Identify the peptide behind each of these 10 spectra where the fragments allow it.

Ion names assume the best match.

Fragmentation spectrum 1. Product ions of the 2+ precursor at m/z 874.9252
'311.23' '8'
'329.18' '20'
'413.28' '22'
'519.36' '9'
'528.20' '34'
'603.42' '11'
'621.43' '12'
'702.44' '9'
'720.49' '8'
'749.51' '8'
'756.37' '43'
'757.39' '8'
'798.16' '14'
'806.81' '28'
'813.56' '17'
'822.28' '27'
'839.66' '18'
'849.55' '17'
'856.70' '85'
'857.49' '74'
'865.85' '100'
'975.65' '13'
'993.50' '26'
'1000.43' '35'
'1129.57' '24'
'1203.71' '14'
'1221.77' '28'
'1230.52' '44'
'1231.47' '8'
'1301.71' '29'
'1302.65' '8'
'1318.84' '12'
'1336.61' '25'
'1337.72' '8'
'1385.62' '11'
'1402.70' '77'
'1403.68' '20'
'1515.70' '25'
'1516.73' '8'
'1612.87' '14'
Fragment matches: b(3)-H2O (329.18) | y(3) (413.28) | b(5) (519.36) | y(4) (528.20) | b(6)-NH3 (603.42) | b(7) (749.51) | y(6) (756.37) | y(6) iso1 (757.39) | y(14)^2 (806.81) | precursor-H2O^2 (865.85) | b(9) (993.50) | y(8) (1000.43) | y(9) (1129.57) | b(11)-H2O (1203.71) | b(11) (1221.77) | y(10) (1230.52) | y(10) iso1 (1231.47) | y(11) (1301.71) | y(11) iso1 (1302.65) | b(12) (1336.61) | b(12) iso1 (1337.72) | y(12)-NH3 (1385.62) | y(12) (1402.70) | y(12) iso1 (1403.68) | y(13) (1515.70) | y(13) iso1 (1516.73) | y(14) (1612.87)
Putative peptide: K(+8.01)PITATEEDLDDNNR(+10.01)
Posterior probability: 99%
Competing matches: nothing close

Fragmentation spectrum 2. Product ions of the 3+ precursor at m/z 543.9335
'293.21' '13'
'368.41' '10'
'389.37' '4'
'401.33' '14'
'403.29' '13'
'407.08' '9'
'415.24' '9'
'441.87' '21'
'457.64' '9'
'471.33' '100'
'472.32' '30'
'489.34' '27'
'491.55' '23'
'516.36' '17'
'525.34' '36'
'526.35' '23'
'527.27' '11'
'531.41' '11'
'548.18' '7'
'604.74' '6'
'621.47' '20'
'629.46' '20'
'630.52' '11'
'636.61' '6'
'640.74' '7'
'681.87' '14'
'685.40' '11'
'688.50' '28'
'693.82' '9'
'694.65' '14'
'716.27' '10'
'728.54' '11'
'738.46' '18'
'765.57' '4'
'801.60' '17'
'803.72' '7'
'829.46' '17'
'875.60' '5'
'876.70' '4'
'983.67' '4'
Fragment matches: y(6)^2 (401.33) | b(7)^2 (415.24) | b(8)^2 (471.33) | y(5) (688.50) | b(6) (716.27) | b(12)^2 (738.46) | y(6) (801.60) | b(7) (829.46)
Putative peptide: MHNMSDIIEQYIK(+8.01)
Posterior probability: 70%
Competing matches: nothing close

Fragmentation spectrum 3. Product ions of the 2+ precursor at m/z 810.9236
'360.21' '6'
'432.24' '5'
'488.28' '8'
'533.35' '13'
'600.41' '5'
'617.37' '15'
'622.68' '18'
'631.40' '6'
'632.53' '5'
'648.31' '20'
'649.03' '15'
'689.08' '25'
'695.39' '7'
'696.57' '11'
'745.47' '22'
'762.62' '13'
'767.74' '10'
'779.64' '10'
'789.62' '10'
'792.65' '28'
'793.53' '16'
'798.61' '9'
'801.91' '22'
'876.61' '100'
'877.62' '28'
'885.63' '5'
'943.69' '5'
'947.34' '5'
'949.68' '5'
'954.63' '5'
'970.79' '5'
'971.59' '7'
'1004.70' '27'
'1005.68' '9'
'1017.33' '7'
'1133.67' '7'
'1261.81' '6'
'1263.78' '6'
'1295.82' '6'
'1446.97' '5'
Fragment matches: b(3) (360.21) | y(4) (432.24) | b(4) (488.28) | y(5) (533.35) | b(5)-NH3 (600.41) | b(5) (617.37) | y(11)-H2O^2 (622.68) | y(11)^2 (631.40) | y(12)^2 (689.08) | b(6) (745.47) | y(13)^2 (762.62) | y(7) (779.64) | precursor-H2O^2 (801.91) | y(8) (876.61) | y(8) iso1 (877.62) | b(8)-H2O (971.59) | y(9) (1004.70) | y(9) iso1 (1005.68) | y(10) (1133.67) | y(11) (1261.81) | b(13) (1446.97)
Putative peptide: PFDQEKPFVTSGIR
Posterior probability: 99%
Competing matches: nothing close

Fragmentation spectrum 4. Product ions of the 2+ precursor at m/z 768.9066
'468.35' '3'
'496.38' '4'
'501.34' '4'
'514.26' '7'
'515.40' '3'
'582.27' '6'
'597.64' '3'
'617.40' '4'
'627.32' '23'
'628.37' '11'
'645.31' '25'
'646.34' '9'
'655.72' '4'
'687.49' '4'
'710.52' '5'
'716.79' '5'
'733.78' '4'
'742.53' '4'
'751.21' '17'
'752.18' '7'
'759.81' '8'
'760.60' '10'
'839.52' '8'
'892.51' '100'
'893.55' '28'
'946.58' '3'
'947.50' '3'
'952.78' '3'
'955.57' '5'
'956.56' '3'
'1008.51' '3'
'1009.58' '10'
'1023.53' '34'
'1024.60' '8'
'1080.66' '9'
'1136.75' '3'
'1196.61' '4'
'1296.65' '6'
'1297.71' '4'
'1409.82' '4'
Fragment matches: y(4) (468.35) | b(5)-H2O (496.38) | b(5) (514.26) | b(5) iso1 (515.40) | y(5) (582.27) | a(6) (617.40) | b(6)-H2O (627.32) | b(6)-H2O iso1 (628.37) | b(6) (645.31) | b(6) iso1 (646.34) | precursor-H2O^2 (759.81) | y(9) (892.51) | y(9) iso1 (893.55) | b(10) (955.57) | b(10) iso1 (956.56) | y(10) (1023.53) | y(10) iso1 (1024.60) | y(11) (1136.75)
Putative peptide: VAETLMPGGVNSPVR(+10.01)
Posterior probability: 90%
Competing matches: nothing close

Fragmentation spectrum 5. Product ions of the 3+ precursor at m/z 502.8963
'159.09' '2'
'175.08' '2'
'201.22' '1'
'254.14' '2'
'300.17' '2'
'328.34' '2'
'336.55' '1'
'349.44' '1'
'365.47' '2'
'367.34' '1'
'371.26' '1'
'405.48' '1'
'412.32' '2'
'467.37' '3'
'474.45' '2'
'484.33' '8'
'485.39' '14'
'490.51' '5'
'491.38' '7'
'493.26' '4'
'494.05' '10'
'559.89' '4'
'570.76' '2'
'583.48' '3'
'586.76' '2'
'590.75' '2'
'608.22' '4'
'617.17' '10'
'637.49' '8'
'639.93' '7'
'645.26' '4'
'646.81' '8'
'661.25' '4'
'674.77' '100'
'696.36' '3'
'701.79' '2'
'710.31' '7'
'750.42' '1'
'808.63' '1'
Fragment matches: b(5)-H2O (484.33) | y(7)-H2O^2 (494.05) | y(8)^2 (559.89) | y(9)^2 (617.17) | y(10)^2 (674.77) | y(11)^2 (710.31)
Putative peptide: SADDLC(+57.02)DYFK(+8.01)EK(+8.01)
Posterior probability: 85%
Competing matches: nothing close

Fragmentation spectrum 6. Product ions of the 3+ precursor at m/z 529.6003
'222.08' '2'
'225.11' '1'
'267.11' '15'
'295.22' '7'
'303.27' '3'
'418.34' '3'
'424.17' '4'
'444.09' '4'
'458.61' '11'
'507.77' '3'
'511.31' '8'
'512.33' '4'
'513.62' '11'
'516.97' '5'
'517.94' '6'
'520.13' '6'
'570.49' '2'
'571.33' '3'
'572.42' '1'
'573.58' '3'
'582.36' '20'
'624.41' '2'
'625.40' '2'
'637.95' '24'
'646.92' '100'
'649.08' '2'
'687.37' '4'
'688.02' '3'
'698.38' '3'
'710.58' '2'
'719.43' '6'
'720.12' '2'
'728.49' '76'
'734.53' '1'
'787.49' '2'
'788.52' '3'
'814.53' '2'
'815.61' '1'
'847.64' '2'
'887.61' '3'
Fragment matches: a(2) (267.11) | b(2) (295.22) | y(7)^2 (418.34) | b(3) (424.17) | y(10)^2 (582.36) | y(11)-H2O^2 (637.95) | y(11)^2 (646.92) | y(6) (698.38) | y(12)^2 (728.49)
Putative peptide: MYELNTHTGEIIR(+10.01)
Posterior probability: 85%
Competing matches: nothing close

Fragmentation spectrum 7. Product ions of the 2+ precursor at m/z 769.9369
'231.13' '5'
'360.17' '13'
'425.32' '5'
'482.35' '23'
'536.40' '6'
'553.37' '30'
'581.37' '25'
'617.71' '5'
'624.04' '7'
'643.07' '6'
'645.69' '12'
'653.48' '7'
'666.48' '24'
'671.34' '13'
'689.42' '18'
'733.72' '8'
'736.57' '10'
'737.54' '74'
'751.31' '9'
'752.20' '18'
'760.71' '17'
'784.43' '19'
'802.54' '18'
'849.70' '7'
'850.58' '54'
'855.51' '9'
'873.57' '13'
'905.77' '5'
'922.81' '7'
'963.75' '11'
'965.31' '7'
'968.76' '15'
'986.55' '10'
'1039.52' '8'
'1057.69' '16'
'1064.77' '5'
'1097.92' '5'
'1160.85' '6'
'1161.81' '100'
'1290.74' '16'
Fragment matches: b(2)-H2O (231.13) | b(3)-H2O (360.17) | y(4) (425.32) | y(5) (482.35) | y(6)-NH3 (536.40) | y(6) (553.37) | y(12)^2 (581.37) | y(7) (666.48) | b(6)-H2O (671.34) | b(6) (689.42) | y(8) (737.54) | b(7)-H2O (784.43) | b(7) (802.54) | y(9) (850.58) | b(8)-H2O (855.51) | b(8) (873.57) | y(10) (963.75) | b(9)-H2O (968.76) | b(9) (986.55) | b(10) (1057.69) | y(11) (1064.77) | y(12) (1161.81) | y(13) (1290.74)
Putative peptide: FTEPTLIALAGGNVK(+8.01)
Posterior probability: 99%
Competing matches: nothing close

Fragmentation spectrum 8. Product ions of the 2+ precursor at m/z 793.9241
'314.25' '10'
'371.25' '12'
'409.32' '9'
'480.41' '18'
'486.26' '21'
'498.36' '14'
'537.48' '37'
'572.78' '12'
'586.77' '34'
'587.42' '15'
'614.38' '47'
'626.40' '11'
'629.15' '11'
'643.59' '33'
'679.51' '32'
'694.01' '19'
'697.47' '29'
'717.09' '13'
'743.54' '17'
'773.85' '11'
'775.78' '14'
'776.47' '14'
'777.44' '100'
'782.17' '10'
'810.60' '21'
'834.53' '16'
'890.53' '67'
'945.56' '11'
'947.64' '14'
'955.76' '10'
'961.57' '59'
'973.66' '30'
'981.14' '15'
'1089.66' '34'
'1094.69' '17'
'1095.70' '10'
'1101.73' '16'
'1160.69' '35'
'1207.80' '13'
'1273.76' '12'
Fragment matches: y(2) or b(3) (314.25) | y(3) (371.25) | b(4)-H2O (409.32) | b(5)-H2O (480.41) | y(4) (486.26) | b(5) (498.36) | y(5) (614.38) | b(6) (626.40) | b(7)-H2O (679.51) | y(12)^2 (694.01) | b(7) (697.47) | y(6) (777.44) | b(8) (810.60) | y(7) (890.53) | y(8) (961.57) | b(9) (973.66) | y(9) (1089.66) | b(10) (1101.73) | y(10) (1160.69) | y(11) or b(12) (1273.76)
Putative peptide: SLLLAQALYQDGER(+10.01)
Posterior probability: 99%
Competing matches: nothing close

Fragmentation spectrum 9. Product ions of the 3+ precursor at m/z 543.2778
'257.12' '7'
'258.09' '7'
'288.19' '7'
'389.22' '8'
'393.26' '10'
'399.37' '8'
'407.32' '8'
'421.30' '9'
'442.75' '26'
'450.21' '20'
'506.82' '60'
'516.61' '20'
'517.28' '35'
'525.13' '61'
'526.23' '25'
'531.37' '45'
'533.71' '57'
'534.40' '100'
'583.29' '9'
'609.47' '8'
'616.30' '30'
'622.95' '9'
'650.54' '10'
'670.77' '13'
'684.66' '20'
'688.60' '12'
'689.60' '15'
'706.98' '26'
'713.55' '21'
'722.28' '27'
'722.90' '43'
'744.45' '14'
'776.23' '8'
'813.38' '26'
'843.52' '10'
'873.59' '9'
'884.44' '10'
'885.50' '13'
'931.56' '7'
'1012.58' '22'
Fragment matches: y(2) (288.19) | y(7)-H2O^2 (399.37) | b(7)^2 (407.32) | b(8)^2 (442.75) | b(9)^2 (506.82) | y(4) (517.28) | y(5) (616.30) | b(12)^2 (670.77) | y(6) (744.45) | b(7) (813.38) | b(8) (884.44) | b(9) (1012.58)
Putative peptide: (+57.02)-AVHDLGYAQVNDIR
Posterior probability: 20%
Competing matches: AVH(+57.02)DLGYAQVNDIR (15%)
Too few site-determining ions to place the modification firmly.

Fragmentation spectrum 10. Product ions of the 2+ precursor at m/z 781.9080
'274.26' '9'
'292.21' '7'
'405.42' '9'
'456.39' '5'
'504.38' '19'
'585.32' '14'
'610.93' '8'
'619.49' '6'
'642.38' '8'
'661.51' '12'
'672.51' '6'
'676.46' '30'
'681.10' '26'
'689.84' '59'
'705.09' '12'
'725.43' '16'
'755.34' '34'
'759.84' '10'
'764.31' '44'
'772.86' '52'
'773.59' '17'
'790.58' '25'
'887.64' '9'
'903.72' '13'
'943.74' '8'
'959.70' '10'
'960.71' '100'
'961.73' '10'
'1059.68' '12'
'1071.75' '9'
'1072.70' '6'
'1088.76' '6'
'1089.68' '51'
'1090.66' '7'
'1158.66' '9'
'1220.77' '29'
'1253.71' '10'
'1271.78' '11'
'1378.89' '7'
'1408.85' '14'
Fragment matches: y(2)-H2O (274.26) | y(2) (292.21) | y(3) (405.42) | b(5)-H2O (456.39) | y(4) (504.38) | b(6)-H2O (585.32) | y(11)^2 (610.93) | y(5) (619.49) | b(7)-H2O (642.38) | y(12)^2 (661.51) | y(6) (676.46) | y(13)-H2O^2 (681.10) | y(13)^2 (689.84) | b(14)^2 (705.09) | y(14)^2 (725.43) | precursor-H2O^2 (772.86) | y(7) (790.58) | b(9) (887.64) | y(8) (903.72) | y(9)-NH3 (943.74) | y(9) (960.71) | y(9) iso1 (961.73) | b(11) (1059.68) | y(10)-H2O (1071.75) | y(10) (1089.68) | y(10) iso1 (1090.66) | b(12) (1158.66) | y(11) (1220.77) | b(13)-H2O (1253.71) | b(13) (1271.78) | y(13) (1378.89) | b(14) (1408.85)
Putative peptide: LAGTMEGLNGDVIHK(+8.01)
Posterior probability: 99%
Competing matches: nothing close

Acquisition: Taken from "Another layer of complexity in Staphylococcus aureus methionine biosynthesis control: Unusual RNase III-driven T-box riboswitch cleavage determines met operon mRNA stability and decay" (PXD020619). Derived from Staphylococcus aureus subsp. aureus str. Newman. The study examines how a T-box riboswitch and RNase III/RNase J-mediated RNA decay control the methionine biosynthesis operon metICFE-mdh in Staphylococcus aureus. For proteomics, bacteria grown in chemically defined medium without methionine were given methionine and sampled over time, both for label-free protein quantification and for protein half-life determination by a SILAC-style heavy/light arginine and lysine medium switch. The peptides come from proteins digested with trypsin. Fragment tolerance: 0.5 m/z.